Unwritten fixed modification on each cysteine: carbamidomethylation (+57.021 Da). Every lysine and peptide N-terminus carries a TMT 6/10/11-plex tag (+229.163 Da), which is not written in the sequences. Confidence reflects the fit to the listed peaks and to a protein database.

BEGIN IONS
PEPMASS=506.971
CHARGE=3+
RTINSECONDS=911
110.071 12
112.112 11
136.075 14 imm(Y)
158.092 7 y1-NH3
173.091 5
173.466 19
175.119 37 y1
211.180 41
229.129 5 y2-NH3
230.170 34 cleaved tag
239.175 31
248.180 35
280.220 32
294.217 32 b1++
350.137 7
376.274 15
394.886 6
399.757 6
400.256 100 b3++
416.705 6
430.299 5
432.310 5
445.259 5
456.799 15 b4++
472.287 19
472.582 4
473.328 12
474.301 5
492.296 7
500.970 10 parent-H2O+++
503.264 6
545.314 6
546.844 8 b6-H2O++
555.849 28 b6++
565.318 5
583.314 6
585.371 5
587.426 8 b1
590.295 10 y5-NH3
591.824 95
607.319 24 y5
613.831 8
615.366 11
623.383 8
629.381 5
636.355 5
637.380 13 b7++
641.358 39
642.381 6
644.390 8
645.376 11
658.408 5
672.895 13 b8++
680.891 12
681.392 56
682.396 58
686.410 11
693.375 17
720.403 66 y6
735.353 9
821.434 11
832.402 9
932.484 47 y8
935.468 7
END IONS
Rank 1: KPDLPTYAR
Confidence: high, 99%
Chemical formula: C64[13C]8H117N15[15N]2O18; Share of listed intensity explained: 40%; Backbone bonds with an ion: 6 of 8; Measured neutral mass: 1517.891 Da

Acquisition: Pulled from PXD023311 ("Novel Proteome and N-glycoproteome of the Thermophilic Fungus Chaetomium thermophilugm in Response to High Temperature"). The sample was taken from Thermochaetoides thermophila. Sample conditions: strain: CGMCC 3.17990; material: mycelium; medium: CCM medium; time: 3 days growth; temperature: 30, 50 and 55 °C mixed in one TMT set; fraction: 1. The proteins underwent trypsin digestion. Note that the data were acquired on Q Exactive Plus with HCD fragmentation.